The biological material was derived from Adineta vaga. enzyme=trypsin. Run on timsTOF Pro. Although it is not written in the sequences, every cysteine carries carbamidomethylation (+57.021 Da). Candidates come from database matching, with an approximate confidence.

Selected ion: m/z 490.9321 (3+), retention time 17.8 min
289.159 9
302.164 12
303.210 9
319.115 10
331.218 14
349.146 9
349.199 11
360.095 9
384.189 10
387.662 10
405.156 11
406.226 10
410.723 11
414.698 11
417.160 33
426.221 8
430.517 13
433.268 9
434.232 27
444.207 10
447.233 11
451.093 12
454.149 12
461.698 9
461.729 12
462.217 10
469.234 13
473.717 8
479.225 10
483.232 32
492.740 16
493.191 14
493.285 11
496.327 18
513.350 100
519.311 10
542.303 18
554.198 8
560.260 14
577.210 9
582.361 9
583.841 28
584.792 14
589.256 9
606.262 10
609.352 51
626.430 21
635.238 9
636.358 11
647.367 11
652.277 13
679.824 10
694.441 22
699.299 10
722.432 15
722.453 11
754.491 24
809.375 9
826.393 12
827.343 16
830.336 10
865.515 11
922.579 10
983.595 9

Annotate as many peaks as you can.
mz,ion
303.210,y2
417.160,b3
433.268,y7-NH3^2
496.327,y4-NH3
513.350,y4
519.311,y9-NH3^2
626.430,y5
647.367,y11-NH3^2
699.299,b6-H2O
754.491,y6
827.343,b7-H2O
865.515,y7-NH3
983.595,y8

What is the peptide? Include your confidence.
CQQATQQLPLKR
ID confidence: 98%

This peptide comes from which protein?
Protein transport protein Sec31A (JYZ213_LOCUS27892, A0A814XPT3, Adineta steineri), residues 1072 to 1083; the same sequence is also encoded elsewhere (other genes: 4).

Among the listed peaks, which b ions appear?
b3.

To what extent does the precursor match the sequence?
The calculated value is m/z 490.9330, and the resulting error is -1.9 ppm.

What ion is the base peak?
m/z 513.350 corresponds to y4, i.e. the last 4 residues (PLKR), charge 1+.